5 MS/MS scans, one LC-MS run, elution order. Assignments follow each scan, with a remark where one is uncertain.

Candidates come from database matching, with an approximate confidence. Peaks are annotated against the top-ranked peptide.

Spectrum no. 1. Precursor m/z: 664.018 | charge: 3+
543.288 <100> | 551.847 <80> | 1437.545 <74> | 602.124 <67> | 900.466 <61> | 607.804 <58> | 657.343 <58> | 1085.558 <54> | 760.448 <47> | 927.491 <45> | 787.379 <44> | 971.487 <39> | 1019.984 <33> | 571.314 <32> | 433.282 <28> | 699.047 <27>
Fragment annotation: [(900.466, "b8"), (760.448, "y7"), (787.379, "b7"), (571.314, "b5"), (433.282, "y4")]
Shortlist:
- KAEELSELNESLVDKASK - good, 90%

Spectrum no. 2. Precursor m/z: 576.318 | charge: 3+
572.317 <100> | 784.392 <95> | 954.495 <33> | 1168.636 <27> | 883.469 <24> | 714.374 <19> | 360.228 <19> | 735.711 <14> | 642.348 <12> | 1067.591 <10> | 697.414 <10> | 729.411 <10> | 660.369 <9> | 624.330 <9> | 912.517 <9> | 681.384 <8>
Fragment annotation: [(572.317, "y5"), (784.392, "y7"), (954.495, "y9"), (1168.636, "y11"), (883.469, "y8"), (360.228, "y3"), (642.348, "b7-H2O"), (1067.591, "y10"), (660.369, "b7")]
Shortlist:
- IASSTVTLAVPDPDGKR - good, 90%

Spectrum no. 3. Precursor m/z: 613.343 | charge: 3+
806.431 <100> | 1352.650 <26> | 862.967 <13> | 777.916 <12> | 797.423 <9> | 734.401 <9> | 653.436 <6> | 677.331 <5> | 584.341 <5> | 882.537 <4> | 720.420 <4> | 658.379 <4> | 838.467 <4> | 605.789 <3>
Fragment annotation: [(806.431, "y17 2+"), (862.967, "y18 2+"), (777.916, "y16 2+"), (797.423, "y17-H2O 2+"), (734.401, "y15 2+"), (584.341, "y12 2+")]
Shortlist:
- LLGSGNEAPVRAEAAAALK - good, 90%

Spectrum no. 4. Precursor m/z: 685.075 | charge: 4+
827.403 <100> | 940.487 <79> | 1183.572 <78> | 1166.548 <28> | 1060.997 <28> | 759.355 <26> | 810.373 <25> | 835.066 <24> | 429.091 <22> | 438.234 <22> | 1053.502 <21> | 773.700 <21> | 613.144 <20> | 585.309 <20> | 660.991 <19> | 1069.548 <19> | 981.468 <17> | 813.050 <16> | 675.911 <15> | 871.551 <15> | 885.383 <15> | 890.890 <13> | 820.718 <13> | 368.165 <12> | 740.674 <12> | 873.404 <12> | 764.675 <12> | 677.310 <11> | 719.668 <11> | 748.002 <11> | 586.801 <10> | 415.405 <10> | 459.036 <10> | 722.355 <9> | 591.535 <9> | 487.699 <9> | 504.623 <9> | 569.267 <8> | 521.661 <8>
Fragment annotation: nothing assigned
Shortlist: unknown

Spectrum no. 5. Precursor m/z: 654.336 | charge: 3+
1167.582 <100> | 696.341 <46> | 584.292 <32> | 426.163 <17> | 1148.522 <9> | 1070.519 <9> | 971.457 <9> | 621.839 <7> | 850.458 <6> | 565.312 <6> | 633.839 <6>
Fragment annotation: [(1167.582, "y9"), (584.292, "y9 2+"), (426.163, "internal-YFD"), (1070.519, "y8"), (971.457, "y7"), (565.312, "y4"), (633.839, "y10 2+")]
Shortlist:
- GLVYFDVPVYQDDRFK - good, 90%

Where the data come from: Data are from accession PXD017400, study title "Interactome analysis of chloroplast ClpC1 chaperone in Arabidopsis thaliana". The origin of the sample is Arabidopsis thaliana. The sample: material: rosette leaf, StrepTactin affinity eluate. The proteins had been digested by trypsin. Acquired on Q Exactive.